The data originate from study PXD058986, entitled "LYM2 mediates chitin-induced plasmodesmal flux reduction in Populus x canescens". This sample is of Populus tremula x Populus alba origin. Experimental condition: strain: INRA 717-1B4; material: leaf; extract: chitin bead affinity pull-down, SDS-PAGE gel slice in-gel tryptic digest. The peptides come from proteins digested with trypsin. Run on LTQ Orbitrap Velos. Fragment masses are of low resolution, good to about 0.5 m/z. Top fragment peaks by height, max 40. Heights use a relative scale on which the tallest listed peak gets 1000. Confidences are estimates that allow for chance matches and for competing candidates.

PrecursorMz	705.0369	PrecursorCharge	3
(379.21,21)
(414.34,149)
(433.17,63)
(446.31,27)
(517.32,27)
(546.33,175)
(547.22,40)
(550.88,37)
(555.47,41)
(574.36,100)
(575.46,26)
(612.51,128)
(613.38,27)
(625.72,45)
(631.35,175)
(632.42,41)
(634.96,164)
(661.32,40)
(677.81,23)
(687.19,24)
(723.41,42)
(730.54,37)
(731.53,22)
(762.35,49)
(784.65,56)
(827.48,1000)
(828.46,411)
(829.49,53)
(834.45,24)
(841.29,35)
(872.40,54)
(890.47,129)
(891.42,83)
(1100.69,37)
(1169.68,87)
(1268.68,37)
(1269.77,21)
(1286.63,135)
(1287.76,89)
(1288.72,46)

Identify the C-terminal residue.
That is arginine (R).

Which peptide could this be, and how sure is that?
GM[Oxidation]EVIDTGAPLSVPVGGATLGR
Confidence in the match: very strong, 99%

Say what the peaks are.
y9^2 (414.34), b4 (433.17), y4 (446.31), y5 (517.32), b5 (546.33), b5 iso1 (547.22), b11^2 (550.88), y6 (574.36), y6 iso1 (575.46), y13^2 (612.51), y7 (631.35), y7 iso1 (632.42), b13-H2O^2 (634.96), b6 (661.32), y8 (730.54), y8 iso1 (731.53), b7 (762.35), y17^2 (784.65), y9 (827.48), y9 iso1 (828.46), b18^2 (834.45), b9-H2O (872.40), b9 or y19^2 (890.47), b11 (1100.69), b13-H2O (1268.68), b13-H2O iso1 (1269.77), b13 (1286.63), b13 iso1 (1287.76)

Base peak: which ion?
The identity of the m/z 827.48 peak is y9: the last 9 residues (PVGGATLGR), charge 1+.

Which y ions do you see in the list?
y4, y5, y6, y7, y8, y9, y13 and y17.